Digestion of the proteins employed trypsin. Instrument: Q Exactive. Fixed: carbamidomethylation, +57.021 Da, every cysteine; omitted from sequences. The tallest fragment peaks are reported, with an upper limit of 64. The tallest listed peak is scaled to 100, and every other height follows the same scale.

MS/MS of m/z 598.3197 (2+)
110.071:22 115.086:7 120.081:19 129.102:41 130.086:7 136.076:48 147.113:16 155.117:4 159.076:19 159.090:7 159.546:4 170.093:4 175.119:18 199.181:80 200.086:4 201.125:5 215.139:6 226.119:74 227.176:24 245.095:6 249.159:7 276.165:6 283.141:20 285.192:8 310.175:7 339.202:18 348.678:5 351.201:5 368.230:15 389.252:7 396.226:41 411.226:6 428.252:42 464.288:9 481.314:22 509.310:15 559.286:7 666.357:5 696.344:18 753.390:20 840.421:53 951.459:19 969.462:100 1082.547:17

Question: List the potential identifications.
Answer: LLESSNYITR
Estimated probability: 99%

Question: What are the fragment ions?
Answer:
mz,ion
175.119,y1 +R
276.165,y2 +T
389.252,y3 +I
666.357,y5 +NY
753.390,y6 +S
840.421,y7 +S
969.462,y8 +E
1082.547,y9 +L
227.176,b2 +LL
951.459,y8-H2O
199.181,a2
215.139,internal IT
136.076,Imm-Y

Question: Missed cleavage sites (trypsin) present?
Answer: It has none.

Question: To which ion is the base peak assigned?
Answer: mz=969.462; ion=y8; description=the last 8 residues (ESSNYITR), charge 1+